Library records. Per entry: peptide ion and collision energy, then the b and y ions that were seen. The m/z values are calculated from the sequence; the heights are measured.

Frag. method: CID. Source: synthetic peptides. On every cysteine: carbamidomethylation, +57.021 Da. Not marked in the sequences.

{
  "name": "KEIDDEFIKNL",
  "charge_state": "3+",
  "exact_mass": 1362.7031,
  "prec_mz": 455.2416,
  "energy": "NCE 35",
  "peak_list": [[132.10, 5, "y1"], [244.17, 11, "y4^2+"], [246.14, 2, "y2"], [258.14, 1, "b2"], [301.15, 1, "b5^2+"], [317.70, 62, "y5^2+"], [365.67, 24, "b6^2+"], [371.23, 6, "b3"], [374.24, 42, "y3"], [382.22, 2, "y6^2+"], [439.20, 50, "b7^2+"], [439.73, 50, "y7^2+"], [486.26, 8, "b4"], [487.32, 78, "y4"], [495.74, 28, "b8^2+"], [497.25, 4, "y8^2+"], [553.79, 1, "y9^2+"], [559.79, 20, "b9^2+"], [601.28, 9, "b5"], [616.81, 100, "b10^2+"], [618.31, 35, "y10^2+"], [634.39, 25, "y5"], [730.33, 54, "b6"], [763.43, 1, "y6"], [877.39, 16, "b7"], [878.46, 7, "y7"], [990.48, 2, "b8"], [993.49, 1, "y8"], [1106.57, 1, "y9"], [1118.57, 1, "b9"]]
}

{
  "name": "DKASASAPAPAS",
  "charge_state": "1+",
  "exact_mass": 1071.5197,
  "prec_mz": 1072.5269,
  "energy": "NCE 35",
  "peak_list": [[315.17, 3, "b3"], [345.18, 4, "y4"], [402.20, 2, "b4"], [442.23, 25, "y5"], [473.24, 14, "b5"], [513.27, 19, "y6"], [560.27, 9, "b6"], [600.30, 3, "y7"], [631.30, 83, "b7"], [671.34, 2, "y8"], [728.36, 8, "b8"], [758.37, 3, "y9"], [799.39, 100, "b9"], [829.41, 8, "y10"], [896.45, 6, "b10"], [957.50, 66, "y11"], [967.48, 82, "b11"]]
}

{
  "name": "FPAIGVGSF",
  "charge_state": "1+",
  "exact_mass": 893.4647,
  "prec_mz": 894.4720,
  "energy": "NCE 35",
  "peak_list": [[245.13, 1, "b2"], [253.12, 1, "y2"], [310.14, 4, "y3"], [316.17, 14, "b3"], [409.21, 4, "y4"], [429.25, 34, "b4"], [466.23, 15, "y5"], [486.27, 25, "b5"], [579.31, 56, "y6"], [585.34, 100, "b6"], [642.36, 29, "b7"], [650.35, 11, "y7"], [729.39, 34, "b8"], [747.40, 28, "y8"]]
}

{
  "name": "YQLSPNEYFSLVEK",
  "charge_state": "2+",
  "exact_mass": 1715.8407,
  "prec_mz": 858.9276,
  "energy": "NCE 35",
  "peak_list": [[276.16, 2, "y2"], [292.13, 28, "b2"], [375.22, 4, "y3"], [405.21, 14, "b3"], [443.24, 1, "y7^2+"], [488.31, 2, "y4"], [492.25, 12, "b4"], [564.78, 1, "y9^2+"], [575.34, 6, "y5"], [589.30, 1, "b5"], [613.31, 11, "y10^2+"], [656.82, 2, "y11^2+"], [703.34, 1, "b6"], [713.37, 3, "y12^2+"], [722.41, 6, "y6"], [777.40, 3, "y13^2+"], [832.38, 4, "b7"], [885.47, 9, "y7"], [995.45, 2, "b8"], [1014.51, 3, "y8"], [1128.56, 3, "y9"], [1142.52, 3, "b9"], [1225.61, 100, "y10"], [1229.55, 1, "b10"], [1312.64, 73, "y11"], [1342.63, 3, "b11"], [1425.73, 59, "y12"], [1441.70, 5, "b12"], [1553.78, 1, "y13"], [1570.74, 2, "b13"]]
}

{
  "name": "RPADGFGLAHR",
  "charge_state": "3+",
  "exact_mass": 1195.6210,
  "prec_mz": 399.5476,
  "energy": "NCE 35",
  "peak_list": [[127.58, 1, "b2^2+"], [156.59, 4, "y2^2+"], [163.10, 1, "b3^2+"], [175.12, 13, "y1"], [192.11, 12, "y3^2+"], [220.62, 1, "b4^2+"], [248.65, 17, "y4^2+"], [249.13, 17, "b5^2+"], [254.16, 3, "b2"], [277.16, 40, "y5^2+"], [312.18, 30, "y2"], [322.66, 7, "b6^2+"], [325.20, 2, "b3"], [350.70, 25, "y6^2+"], [351.17, 25, "b7^2+"], [379.21, 31, "y7^2+"], [383.21, 100, "y3"], [407.71, 14, "b8^2+"], [436.72, 1, "y8^2+"], [440.23, 17, "b4"], [443.23, 8, "b9^2+"], [472.24, 2, "y9^2+"], [496.30, 21, "y4"], [497.25, 45, "b5"], [511.76, 4, "b10^2+"], [520.77, 9, "y10^2+"], [553.32, 43, "y5"], [644.32, 22, "b6"], [700.39, 1, "y6"], [701.34, 50, "b7"], [757.41, 1, "y7"], [814.42, 6, "b8"], [872.44, 1, "y8"], [885.46, 2, "b9"]]
}

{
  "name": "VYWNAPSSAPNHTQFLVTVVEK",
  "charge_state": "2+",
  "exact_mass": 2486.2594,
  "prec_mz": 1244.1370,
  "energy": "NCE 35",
  "peak_list": [[375.22, 7, "y3"], [449.22, 3, "b3"], [474.29, 9, "y4"], [563.26, 5, "b4"], [575.34, 34, "y5"], [634.30, 26, "b5"], [662.81, 1, "b12^2+"], [674.41, 18, "y6"], [713.33, 3, "b13^2+"], [731.35, 11, "b6"], [756.41, 9, "y13^2+"], [777.36, 1, "b14^2+"], [787.49, 11, "y7"], [818.38, 10, "b7"], [835.45, 6, "y15^2+"], [850.89, 2, "b15^2+"], [878.97, 9, "y16^2+"], [905.42, 6, "b8"], [907.44, 15, "b16^2+"], [927.49, 100, "y17^2+"], [934.56, 20, "y8"], [963.01, 34, "y18^2+"], [976.45, 26, "b9"], [1007.49, 4, "b18^2+"], [1062.62, 11, "y9"], [1073.51, 2, "b10"], [1113.07, 14, "y20^2+"], [1163.67, 22, "y10"], [1187.55, 5, "b11"], [1194.60, 16, "y21^2+"], [1300.73, 9, "y11"], [1324.61, 7, "b12"], [1414.77, 5, "y12"], [1425.65, 6, "b13"], [1511.82, 78, "y13"], [1553.71, 9, "b14"], [1582.86, 21, "y14"], [1669.89, 6, "y15"], [1700.78, 3, "b15"], [1756.92, 4, "y16"], [1813.87, 6, "b16"], [1853.98, 34, "y17"], [1912.93, 11, "b17"], [1925.01, 2, "y18"]]
}